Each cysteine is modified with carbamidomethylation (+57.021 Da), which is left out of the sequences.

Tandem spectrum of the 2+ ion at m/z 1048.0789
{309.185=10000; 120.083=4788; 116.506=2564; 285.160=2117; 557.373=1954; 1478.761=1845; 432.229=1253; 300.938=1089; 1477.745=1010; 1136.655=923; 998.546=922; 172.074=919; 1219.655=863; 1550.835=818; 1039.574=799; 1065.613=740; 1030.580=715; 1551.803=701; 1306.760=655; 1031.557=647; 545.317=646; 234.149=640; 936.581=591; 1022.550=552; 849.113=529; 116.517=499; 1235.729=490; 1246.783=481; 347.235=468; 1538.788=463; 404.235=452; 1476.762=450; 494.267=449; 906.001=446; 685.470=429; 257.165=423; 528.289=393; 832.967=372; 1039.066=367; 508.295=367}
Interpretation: GNIFIEDAVAEHNKPLISK
Assignment confidence: 99%
Mods: none
Elemental formula: C94H151N25O29
Theoretical neutral mass: 2094.1110 Da
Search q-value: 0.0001
Protein: UDP-N-acetylglucosamine 1-carboxyvinyltransferase (murA, A0AAW9JLJ6)
Measured neutral mass: 2094.143 Da
Order not fixed by the main ion series: G1-N2, E6-D7, H12-N13, P15-L16, S18-K19
Labelled peaks: 234.15 [y2], 347.24 [y3], 557.37 [y5], 685.47 [y6], 936.58 [y8], 1065.61 [y9], 1136.66 [y10], 1235.73 [y11], 1306.76 [y12], 1550.84 [y14], 906.00 [y16^2+], 172.07 [b2], 285.16 [b3], 432.23 [b4], 545.32 [b5], 1538.79 [b14], 528.29 [b5-NH3], 257.17 [a3], 404.24 [a4], 1039.07 [parent-H2O^2+], 1039.57 [parent-NH3^2+], 120.08 [immonium F]

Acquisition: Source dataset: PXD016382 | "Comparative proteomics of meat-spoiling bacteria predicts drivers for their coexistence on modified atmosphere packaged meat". Sample conditions: material: bacterial cells; medium: meat simulation medium; time: exponential growth phase. Enzymatic digestion was performed using trypsin. Fragmentation was carried out by HCD, with Q Exactive HF-X as the instrument.